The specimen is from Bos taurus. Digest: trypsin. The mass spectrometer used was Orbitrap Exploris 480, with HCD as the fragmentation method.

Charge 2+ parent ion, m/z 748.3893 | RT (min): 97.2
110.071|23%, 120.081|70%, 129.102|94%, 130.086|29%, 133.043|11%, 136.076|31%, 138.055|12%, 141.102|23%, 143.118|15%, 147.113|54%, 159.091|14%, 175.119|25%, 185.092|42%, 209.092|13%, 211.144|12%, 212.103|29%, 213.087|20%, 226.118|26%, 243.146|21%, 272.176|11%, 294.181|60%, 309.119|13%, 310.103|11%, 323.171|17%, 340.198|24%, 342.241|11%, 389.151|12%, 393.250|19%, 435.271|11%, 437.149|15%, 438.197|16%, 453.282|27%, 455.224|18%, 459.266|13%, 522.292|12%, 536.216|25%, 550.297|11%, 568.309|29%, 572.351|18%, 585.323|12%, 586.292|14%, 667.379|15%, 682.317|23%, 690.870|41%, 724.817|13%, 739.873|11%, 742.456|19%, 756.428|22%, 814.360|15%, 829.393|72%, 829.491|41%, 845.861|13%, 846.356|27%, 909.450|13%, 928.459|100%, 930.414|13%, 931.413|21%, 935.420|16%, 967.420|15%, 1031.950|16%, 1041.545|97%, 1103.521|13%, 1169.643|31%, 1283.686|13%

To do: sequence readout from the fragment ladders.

The 2+ precursor ion, m/z 748.3893, has neutral mass 1494.764 Da.

y series (read from the C-terminus; start 19.018, water plus a proton):
y1 147.113: +128.095 = K
y2 294.181: +147.068 = F
y3 393.250: +99.069 = V
y4 522.292: +129.042 = E
y5 682.317: +160.025 = C(+57.02)
y6 829.393: +147.076 = F
y7 928.459: +99.066 = V
y8 1041.545: +113.086 = L/I
y9 1169.643: +128.098 = K
y10 1283.686: +114.043 = N
Going from the last y ion to the whole peptide (MH+): 212.09 = tentatively D + P, order unknown

Here is the b series, read from the N-terminus and starting from a proton (1.007):
b2 213.087: +212.080 = tentatively D + P, order unknown
b4 455.224: +242.137 = tentatively E + L/I, or K + N, order unknown
b5 568.309: +113.085 = L/I
b6 667.379: +99.070 = V
b(n) 1103.521: +436.142 = an unassigned stretch
Difference between MH+ less water and the last b ion: 374.24 = an unassigned stretch

Combined: [gap 212.080]NKLVFC[+57.0215]EVFK. These steps give only the mass of each gap. Any L could be I.

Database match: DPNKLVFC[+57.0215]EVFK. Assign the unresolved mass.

212.080 = DP (calculated 212.080)
Calculated mass 1494.754 Da; observed 1494.764 Da.

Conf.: probable, 90%
Peak labels:
* 120.081 = imm(F)
* 129.102 = y(1)-H2O
* 130.086 = y(1)-NH3
* 133.043 = imm(C(cam))
* 147.113 = y(1)
* 185.092 = a(2)
* 212.103 = int(PN)
* 213.087 = b(2)
* 243.146 = int(NK)
* 294.181 = y(2)
* 309.119 = b(3)-H2O
* 310.103 = b(3)-NH3
* 340.198 = int(PNK)
* 389.151 = int(C[+57.0215]EV)
* 393.250 = y(3)
* 437.149 = int(FC[+57.0215]E)
* 438.197 = b(4)-NH3
* 453.282 = int(PNKL)
* 455.224 = b(4)
* 522.292 = y(4)
* 536.216 = int(VFC[+57.0215]E)
* 550.297 = b(5)-H2O
* 568.309 = b(5)
* 585.323 = y(9)²⁺
* 667.379 = b(6)
* 682.317 = y(5)
* 690.870 = y(11)²⁺
* 739.873 = precursor-NH3²⁺
* 829.393 = y(6)
* 928.459 = y(7)
* 1041.545 = y(8)
* 1103.521 = b(9)
* 1169.643 = y(9)
* 1283.686 = y(10)